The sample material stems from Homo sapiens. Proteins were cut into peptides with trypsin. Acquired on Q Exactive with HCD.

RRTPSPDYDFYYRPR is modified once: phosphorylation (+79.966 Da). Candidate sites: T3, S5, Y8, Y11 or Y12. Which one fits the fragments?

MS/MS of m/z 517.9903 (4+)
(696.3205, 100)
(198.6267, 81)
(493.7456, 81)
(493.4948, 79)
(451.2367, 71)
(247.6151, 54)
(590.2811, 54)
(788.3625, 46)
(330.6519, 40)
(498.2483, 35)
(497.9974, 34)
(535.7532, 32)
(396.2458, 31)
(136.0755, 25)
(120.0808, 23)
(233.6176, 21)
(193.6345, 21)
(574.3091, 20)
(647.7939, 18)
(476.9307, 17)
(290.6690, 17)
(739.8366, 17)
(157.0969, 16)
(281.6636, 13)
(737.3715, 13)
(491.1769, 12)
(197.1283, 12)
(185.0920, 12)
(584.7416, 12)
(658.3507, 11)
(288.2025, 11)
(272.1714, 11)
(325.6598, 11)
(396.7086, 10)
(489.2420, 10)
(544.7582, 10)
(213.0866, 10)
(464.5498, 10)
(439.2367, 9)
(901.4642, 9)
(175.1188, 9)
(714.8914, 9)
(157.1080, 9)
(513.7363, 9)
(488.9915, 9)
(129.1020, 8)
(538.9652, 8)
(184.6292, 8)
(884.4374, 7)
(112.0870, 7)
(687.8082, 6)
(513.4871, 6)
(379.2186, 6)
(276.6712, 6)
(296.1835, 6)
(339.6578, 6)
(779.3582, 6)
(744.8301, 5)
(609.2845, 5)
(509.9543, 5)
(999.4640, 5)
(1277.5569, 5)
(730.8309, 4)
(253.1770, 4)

The position is T3, as in RRT[Phospho]PSPDYDFYYRPR. What is seen for b3++ at 247.6151, y11++ at 739.8366 and y12++ at 788.3625 fits T3 and does not fit S5. b3++ at 247.6151, y8++ at 590.2811 and y10++ at 696.3205: consistent with T3, not with Y8. The evidence from b3++ at 247.6151, y6++ at 451.2367 and y10++ at 696.3205 fits T3 and not Y11.

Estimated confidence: 0.90
Competing matches: RRTPS[Phospho]PDYDFYYRPR - 0.05
Interpreted peaks, assuming the first: {"immonium R-NH3": 112.09, "immonium F": 120.08, "immonium Y": 136.08, "int(PS-CO)": 157.10, "b2++": 157.11, "y1": 175.12, "int(PS)": 185.09, "b3-H3PO4++": 198.63, "int(PD)": 213.09, "b3++": 247.62, "y2": 272.17, "b5-H3PO4++": 290.67, "b2-NH3": 296.18, "b5-H2O++": 330.65, "b5++": 339.66, "b3-H3PO4": 396.25, "b7-H3PO4++": 396.71, "y6++": 451.24, "y10+++": 464.55, "int(PDYD)": 491.18, "prec-H3PO4++++": 493.49, "prec-H3PO4++++ 13C": 493.75, "prec-H2O++++": 513.49, "prec-NH3++++": 513.74, "b9-H3PO4++": 535.75, "y4-NH3": 574.31, "b9++": 584.74, "y8++": 590.28, "b10-H3PO4++": 609.28, "y9++": 647.79, "y10-NH3++": 687.81, "y10++": 696.32, "y11-H2O++": 730.83, "y5-NH3": 737.37, "y11++": 739.84, "y12-H2O++": 779.36, "y12++": 788.36, "y6-NH3": 884.44, "y6": 901.46, "y7-NH3": 999.46, "y9-NH3": 1277.56}